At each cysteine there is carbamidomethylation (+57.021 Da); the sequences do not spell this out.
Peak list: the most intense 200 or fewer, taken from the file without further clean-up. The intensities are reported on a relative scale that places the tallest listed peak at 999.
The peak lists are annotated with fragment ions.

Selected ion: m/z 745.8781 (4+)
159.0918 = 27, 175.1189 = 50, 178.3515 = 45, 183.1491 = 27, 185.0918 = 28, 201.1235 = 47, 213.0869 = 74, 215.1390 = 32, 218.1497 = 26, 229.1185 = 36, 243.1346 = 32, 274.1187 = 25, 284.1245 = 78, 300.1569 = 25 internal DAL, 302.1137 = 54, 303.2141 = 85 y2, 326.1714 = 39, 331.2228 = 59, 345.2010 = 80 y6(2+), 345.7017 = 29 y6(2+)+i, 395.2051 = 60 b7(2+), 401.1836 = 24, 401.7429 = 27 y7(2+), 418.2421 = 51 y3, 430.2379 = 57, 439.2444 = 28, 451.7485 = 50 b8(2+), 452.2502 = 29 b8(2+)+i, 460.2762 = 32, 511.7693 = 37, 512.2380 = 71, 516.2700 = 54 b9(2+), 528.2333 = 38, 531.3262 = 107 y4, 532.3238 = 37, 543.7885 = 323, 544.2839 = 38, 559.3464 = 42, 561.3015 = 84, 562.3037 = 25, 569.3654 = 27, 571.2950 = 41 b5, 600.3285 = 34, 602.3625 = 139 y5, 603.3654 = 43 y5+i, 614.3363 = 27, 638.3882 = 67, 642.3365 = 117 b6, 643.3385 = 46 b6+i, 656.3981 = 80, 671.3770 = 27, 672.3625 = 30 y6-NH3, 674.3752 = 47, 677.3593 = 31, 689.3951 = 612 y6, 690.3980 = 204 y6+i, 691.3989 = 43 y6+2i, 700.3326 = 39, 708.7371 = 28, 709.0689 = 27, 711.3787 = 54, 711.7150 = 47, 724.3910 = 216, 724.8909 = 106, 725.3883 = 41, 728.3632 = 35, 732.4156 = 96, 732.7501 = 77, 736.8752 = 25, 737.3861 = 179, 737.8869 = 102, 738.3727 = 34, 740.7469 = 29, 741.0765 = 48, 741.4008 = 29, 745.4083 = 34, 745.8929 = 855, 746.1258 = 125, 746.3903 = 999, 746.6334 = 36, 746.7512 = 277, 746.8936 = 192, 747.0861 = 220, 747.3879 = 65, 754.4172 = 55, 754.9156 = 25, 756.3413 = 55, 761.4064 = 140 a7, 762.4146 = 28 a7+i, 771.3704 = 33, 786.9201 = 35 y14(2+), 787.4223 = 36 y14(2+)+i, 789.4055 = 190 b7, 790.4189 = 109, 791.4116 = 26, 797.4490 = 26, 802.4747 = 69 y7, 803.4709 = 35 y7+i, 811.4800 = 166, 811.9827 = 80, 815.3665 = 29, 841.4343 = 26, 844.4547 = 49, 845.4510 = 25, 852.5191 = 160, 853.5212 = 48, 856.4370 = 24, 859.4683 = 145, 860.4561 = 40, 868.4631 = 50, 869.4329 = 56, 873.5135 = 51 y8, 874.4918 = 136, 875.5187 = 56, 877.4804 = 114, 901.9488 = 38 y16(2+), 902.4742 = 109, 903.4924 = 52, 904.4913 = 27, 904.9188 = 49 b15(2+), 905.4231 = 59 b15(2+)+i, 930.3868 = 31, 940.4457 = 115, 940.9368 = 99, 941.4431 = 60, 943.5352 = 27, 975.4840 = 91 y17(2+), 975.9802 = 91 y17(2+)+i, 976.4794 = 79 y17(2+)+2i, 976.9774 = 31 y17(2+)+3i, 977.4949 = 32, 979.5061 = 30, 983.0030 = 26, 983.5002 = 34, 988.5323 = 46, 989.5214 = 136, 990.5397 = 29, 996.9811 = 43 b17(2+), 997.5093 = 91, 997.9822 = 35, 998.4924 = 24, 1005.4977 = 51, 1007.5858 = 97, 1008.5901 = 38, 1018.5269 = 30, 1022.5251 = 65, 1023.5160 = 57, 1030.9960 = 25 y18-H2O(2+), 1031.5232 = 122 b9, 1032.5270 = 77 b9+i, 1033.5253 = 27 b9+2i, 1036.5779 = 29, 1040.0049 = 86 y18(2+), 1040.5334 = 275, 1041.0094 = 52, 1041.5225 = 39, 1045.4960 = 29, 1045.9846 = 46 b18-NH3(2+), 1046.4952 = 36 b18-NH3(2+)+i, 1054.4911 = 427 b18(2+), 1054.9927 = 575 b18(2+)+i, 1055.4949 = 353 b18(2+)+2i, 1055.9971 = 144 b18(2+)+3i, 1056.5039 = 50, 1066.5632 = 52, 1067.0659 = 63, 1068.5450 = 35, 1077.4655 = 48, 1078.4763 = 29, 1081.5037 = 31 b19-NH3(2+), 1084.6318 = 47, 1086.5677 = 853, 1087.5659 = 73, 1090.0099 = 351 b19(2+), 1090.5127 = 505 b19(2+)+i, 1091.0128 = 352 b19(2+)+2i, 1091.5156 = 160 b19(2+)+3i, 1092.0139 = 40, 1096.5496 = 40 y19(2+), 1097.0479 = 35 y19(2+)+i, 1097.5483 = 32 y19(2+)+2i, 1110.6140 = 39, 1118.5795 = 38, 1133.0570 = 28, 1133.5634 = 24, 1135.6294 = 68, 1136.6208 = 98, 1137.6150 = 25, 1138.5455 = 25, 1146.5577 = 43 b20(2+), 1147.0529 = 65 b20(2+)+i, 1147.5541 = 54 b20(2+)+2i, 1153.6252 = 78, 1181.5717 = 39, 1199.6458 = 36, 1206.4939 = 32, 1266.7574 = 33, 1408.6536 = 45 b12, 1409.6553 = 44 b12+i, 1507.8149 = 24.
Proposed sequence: RPPGYAFLEFDDERDALDAISALDRK (confidence 99%)
Monoisotopic mass: 2979.4726 Da | Matched intensity: 37% | Measured neutral mass: 2979.483 Da | Order taken from the database: R1-Y5, E13-D15, A16-L17, R25-K26
Looks chimeric with: KLEVVSPVPADIDIANSVEPLHISEIAK (4+, m/z 746.66): 218.1497 [y2]; 460.2762 [y4]; 569.3654 [b5]; 656.3981 [b6]; 797.4490 [y7]; 852.5191 [b8]; 1007.5858 [y9]; 1507.8149 [y14]

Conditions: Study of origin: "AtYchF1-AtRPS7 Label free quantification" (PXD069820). The biological source of the sample is Arabidopsis thaliana. Conditions of this sample: material: whole seedlings; time: 11 days old. For digestion, trypsin was used. The measurements used Orbitrap Fusion Lumos as the mass spectrometer and HCD for fragmentation.